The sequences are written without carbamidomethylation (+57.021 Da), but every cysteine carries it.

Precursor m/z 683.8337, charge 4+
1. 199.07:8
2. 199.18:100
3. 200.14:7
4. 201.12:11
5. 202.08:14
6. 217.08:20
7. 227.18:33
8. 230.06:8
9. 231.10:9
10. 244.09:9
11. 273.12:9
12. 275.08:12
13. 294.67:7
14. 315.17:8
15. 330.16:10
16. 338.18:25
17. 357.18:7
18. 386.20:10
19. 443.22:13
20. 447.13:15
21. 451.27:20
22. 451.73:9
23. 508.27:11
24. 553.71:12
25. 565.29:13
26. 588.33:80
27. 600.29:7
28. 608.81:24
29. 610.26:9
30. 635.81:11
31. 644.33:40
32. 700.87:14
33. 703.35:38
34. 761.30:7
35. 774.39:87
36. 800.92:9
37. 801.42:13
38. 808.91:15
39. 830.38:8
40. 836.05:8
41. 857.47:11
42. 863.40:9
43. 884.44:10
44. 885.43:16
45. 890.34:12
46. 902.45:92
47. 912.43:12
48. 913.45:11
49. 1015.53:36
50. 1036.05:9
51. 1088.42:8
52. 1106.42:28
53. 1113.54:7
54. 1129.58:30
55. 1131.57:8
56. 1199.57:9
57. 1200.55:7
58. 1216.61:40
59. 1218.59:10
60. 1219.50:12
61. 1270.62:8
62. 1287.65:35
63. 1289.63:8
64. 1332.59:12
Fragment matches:
- y2 +YR, 338.18
- y3 +L, 451.27
- y4 +H, 588.33
- y4^2, 294.67
- y5 +D, 703.35
- y6 +A, 774.39
- y7 +Q, 902.45
- y7^2, 451.73
- y8 +L, 1015.53
- y8^2, 508.27
- y9 +N, 1129.58
- y9^2, 565.29
- y10 +S, 1216.61
- y10^2, 608.81
- y11 +A, 1287.65
- y11^2, 644.33
- y12^2 +I, 700.87
- y14^2 +SE, 808.91
- y21^3, 836.05
- b2 +LL, 227.18
- b11, 1332.59
- y7-H2O, 884.44
- y7-NH3, 885.43
- y7-NH3^2, 443.22
- y10-NH3, 1199.57
- y10-NH3^2, 600.29
- y11-NH3, 1270.62
- y11-NH3^2, 635.81
- a2, 199.18
- int ES-H2O, 199.07
- int SN, 202.08
- int ES, 217.08
- int ASN, 273.12
- int CN, 275.08
- int SNL, 315.17
- int SEI, 330.16
- int IASN, 386.20
- int CNGD, 447.13
Assignment: LLCNGDKWESEIASNLQADHLYR 99%
Chemical formula: C118H182N34O39S
Mass error: +1.2 ppm
Share of listed intensity explained: 79%
Bonds covered: 13 of 22
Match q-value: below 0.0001
Protein match: NADH dehydrogenase (ubiquinone) 23 kDa subunit (ND-23, Q9VF27)
Residues whose order the peaks leave open: C3-E9, S10-E11, Y22-R23

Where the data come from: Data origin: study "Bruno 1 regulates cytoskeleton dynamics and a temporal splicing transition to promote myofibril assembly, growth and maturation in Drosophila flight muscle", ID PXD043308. Source organism: Drosophila melanogaster. Recorded for this sample: material: flight muscle. Proteins were proteolysed with trypsin. Instrument: Q Exactive HF; fragmentation: HCD.